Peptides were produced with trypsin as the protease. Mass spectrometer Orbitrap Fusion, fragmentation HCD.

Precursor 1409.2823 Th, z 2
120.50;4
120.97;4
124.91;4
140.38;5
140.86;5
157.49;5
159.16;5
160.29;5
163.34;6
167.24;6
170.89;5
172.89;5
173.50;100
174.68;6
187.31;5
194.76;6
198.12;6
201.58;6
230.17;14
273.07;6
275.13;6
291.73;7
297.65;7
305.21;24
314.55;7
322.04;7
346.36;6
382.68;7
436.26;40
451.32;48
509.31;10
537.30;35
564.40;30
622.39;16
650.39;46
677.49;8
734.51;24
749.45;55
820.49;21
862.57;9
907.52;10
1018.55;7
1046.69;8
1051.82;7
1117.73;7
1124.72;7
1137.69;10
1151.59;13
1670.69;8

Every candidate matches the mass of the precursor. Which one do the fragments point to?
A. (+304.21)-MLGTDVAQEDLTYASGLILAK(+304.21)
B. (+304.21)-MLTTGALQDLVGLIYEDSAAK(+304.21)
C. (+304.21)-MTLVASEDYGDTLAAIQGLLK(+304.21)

It's C: (+304.21)-MTLVASEDYGDTLAAIQGLLK(+304.21). For the b and y ions, the match counts are 2 for A, 3 for B and 14 for C.

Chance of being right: 0.99
Fragment matches: 451.32 is y1, 564.40 is y2, 677.49 is y3, 734.51 is y4, 862.57 is y5, 1046.69 is y7, 1117.73 is y8, 436.26 is b1, 537.30 is b2, 650.39 is b3, 749.45 is b4, 820.49 is b5, 907.52 is b6, 1151.59 is b8, 1018.55 is b7-H2O, 509.31 is a2, 622.39 is a3, 305.21 is intact tag